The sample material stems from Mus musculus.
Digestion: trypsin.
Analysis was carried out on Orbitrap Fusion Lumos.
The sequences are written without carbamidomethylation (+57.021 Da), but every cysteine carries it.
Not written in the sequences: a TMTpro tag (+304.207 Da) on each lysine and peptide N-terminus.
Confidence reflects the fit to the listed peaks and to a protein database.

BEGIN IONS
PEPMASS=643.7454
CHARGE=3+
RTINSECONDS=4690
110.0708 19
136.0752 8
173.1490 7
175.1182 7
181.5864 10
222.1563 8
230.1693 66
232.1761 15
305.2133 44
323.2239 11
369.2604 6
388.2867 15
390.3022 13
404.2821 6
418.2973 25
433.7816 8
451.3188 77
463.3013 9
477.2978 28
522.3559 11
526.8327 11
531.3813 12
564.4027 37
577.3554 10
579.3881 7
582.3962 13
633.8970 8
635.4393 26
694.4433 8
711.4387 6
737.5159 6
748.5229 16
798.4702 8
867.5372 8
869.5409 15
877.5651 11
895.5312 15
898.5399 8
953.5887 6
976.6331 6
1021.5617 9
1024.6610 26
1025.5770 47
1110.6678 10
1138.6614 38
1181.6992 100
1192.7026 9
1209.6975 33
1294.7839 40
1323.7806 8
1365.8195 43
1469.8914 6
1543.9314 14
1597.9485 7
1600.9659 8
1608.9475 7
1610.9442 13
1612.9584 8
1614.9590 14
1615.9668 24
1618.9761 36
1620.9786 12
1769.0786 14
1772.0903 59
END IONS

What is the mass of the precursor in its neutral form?
It is 1928.214 Da, since (m/z − 1.00728) × 3 gives that value.

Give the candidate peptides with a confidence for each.
1) KESVELALK	firm, 99%

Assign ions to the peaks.
305.2133 whole tag, 369.2604 b_1++, 433.7816 b_2++, 451.3188 y_1, 477.2978 b_3++, 526.8327 b_4++, 564.4027 y_2, 635.4393 y_3, 737.5159 b_1, 748.5229 y_4, 877.5651 y_5, 953.5887 b_3, 976.6331 y_6, 1181.6992 b_5, 1192.7026 y_8, 1294.7839 b_6, 1365.8195 b_7

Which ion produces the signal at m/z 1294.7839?
The signal at m/z 1294.7839 corresponds to b_6, namely the first 6 residues (KESVEL), charge 1+.

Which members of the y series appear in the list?
y1, y2, y3, y4, y5, y6 and y8.

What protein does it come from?
17S U2 SnRNP complex component HTATSF1 (Htatsf1, Q8BGC0), residues 192 to 200.

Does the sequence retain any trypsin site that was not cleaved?
1 altogether: after K1.